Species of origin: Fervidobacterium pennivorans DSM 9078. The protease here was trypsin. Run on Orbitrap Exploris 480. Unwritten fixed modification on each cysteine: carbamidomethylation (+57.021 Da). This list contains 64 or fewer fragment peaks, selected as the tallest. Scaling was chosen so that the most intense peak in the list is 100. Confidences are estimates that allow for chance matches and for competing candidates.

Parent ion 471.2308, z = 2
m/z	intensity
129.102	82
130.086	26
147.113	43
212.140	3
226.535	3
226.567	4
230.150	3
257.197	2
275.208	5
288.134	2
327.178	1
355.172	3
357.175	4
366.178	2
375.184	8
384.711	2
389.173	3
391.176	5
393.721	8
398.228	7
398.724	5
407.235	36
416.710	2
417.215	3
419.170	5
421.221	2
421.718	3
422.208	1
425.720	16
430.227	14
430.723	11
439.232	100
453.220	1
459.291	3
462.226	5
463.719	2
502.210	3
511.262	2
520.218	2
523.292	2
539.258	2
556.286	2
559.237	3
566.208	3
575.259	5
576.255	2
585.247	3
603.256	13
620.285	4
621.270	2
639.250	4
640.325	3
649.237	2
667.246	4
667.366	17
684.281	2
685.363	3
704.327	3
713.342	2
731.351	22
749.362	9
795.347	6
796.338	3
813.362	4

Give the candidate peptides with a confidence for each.
  M(ox)RDM(ox)TKK | 99%

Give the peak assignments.
147.113	y1
275.208	y2
523.292	y4
419.170	b3
566.208	b4
667.246	b5
795.347	b6
129.102	y1-H2O
130.086	y1-NH3
257.197	y2-H2O
459.291	y4-CH4SO
355.172	b3-CH4SO
502.210	b4-CH4SO
603.256	b5-CH4SO
649.237	b5-H2O
731.351	b6-CH4SO
389.173	b6-H2O++
391.176	a3
439.232	prec-CH4SO++
462.226	prec-H2O++

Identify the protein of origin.
Rubrerythrin (Ferpe_0520, H9UAW5), residues 1 to 7.

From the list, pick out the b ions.
b3, b4, b5 and b6.